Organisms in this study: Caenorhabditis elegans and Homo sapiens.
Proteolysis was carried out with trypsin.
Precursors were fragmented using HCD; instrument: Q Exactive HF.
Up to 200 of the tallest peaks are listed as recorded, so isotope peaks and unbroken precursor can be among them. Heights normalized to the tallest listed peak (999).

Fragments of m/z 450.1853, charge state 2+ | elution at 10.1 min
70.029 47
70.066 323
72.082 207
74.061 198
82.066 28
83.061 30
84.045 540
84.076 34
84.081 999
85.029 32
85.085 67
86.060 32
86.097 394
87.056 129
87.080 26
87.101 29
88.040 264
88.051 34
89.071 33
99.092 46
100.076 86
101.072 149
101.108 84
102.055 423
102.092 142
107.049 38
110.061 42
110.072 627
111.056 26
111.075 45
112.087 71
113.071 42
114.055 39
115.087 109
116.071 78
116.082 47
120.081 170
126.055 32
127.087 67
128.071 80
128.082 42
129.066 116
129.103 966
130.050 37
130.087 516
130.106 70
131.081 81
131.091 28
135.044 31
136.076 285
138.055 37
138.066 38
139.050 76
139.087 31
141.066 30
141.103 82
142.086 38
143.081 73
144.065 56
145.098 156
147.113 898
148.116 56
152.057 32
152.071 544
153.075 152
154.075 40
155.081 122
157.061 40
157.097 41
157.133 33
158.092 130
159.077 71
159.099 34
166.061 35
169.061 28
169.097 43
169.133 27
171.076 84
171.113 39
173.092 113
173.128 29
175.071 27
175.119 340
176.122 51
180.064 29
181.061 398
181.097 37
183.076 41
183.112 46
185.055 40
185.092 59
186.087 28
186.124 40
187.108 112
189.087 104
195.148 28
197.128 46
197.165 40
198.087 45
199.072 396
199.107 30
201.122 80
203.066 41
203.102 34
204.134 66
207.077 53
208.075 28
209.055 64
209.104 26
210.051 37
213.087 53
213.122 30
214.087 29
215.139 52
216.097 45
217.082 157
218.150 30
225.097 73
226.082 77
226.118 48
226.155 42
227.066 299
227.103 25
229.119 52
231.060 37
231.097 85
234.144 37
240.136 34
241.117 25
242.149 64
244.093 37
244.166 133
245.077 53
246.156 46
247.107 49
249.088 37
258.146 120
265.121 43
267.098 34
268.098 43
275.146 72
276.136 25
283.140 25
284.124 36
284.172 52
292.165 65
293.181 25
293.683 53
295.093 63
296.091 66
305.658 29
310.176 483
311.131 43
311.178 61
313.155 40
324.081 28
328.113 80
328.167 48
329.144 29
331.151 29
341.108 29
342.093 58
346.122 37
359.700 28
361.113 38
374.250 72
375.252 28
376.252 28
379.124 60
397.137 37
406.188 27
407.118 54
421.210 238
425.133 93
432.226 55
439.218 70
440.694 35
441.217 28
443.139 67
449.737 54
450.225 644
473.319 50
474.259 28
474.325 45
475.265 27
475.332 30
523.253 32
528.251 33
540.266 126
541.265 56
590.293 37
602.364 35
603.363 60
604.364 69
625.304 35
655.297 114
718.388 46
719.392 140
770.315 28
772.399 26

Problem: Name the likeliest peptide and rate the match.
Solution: EDDTEYK, 98%

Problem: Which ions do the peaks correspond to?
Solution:
imm. T	74.061
imm. E-H2O	84.045
imm. K-NH3	84.081
imm. K-NH3 isotope	85.085
imm. D	88.040
imm. K	101.108
a1	102.055
y1-H2O	129.103
y1-NH3	130.087
y1-H2O isotope	130.106
y1-NH3 isotope	131.091
imm. Y	136.076
y1	147.113
y1 isotope	148.116
a2	217.082
b2-H2O	227.066
b2	245.077
y2-H2O	292.165
y2	310.176
y2 isotope	311.178
internal-DTE-H2O	328.113
b3-H2O	342.093
internal-DTE	346.122
y3-H2O	421.210
y3	439.218
b4-H2O	443.139
y4	540.266
y4 isotope	541.265
y5	655.297
y6	770.315

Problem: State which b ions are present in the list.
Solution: b2.

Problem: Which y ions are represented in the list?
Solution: y1, y2, y3, y4, y5 and y6.

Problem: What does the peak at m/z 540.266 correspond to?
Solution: The ion at m/z 540.266 is y4, corresponding to the last 4 residues (TEYK), charge 1+.

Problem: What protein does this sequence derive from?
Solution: cAMP-dependent protein kinase regulatory subunit (kin-2, P30625, Caenorhabditis elegans), residues 93 to 99.